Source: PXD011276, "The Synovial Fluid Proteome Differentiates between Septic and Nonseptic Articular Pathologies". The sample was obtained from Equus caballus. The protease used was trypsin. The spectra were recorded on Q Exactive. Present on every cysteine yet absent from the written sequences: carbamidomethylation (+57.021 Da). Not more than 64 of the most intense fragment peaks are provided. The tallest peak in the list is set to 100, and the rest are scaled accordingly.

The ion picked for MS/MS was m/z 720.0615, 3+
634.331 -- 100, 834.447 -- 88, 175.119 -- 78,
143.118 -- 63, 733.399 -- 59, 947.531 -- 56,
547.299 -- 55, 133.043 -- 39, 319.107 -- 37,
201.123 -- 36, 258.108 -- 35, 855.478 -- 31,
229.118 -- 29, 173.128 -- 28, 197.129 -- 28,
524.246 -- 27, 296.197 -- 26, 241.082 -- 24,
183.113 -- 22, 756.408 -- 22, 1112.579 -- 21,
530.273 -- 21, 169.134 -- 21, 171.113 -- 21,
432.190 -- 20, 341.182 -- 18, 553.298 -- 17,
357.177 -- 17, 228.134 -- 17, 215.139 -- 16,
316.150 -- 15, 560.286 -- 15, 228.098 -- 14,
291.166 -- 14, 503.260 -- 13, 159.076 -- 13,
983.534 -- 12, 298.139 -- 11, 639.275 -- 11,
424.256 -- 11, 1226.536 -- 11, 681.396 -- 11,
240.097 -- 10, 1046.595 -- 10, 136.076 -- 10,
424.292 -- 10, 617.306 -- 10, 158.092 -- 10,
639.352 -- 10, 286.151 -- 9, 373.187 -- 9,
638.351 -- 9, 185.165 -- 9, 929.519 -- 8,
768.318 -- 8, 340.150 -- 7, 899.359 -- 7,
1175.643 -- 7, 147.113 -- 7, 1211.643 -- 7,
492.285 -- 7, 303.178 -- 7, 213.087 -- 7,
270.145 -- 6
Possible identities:
- TGCLKPVVQEVLTVSPFQR	99%
Share of listed intensity explained: 76% | Backbone bonds with an ion: 15 of 18 | Protein's organism: Equus caballus
Ion assignments:
175.119	y1 +R
303.178	y2 +Q
547.299	y4 +PF
634.331	y5 +S
733.399	y6 +V
834.447	y7 +T
947.531	y8 +L
1046.595	y9 +V
1175.643	y10 +E
159.076	b2 +TG
319.107	b3 +C
432.190	b4 +L
560.286	b5 +K
756.408	b7 +PV
855.478	b8 +V
983.534	b9 +Q
1112.579	b10 +E
1211.643	b11 +V
158.092	y1-NH3
286.151	y2-NH3
530.273	y4-NH3
617.306	y5-NH3
929.519	y8-H2O
169.134	int. PV-CO
173.128	int. TV-CO
183.113	int. TV-H2O
197.129	int. PV
201.123	int. TV
215.139	int. LT
228.134	int. VQ
229.118	int. EV
240.097	int. QE-H2O
258.108	int. QE
296.197	int. PVV
357.177	int. VQE
373.187	int. PFQ
424.256	int. PVVQ
424.292	int. KPVV
553.298	int. PVVQE
133.043	Imm-C(cam)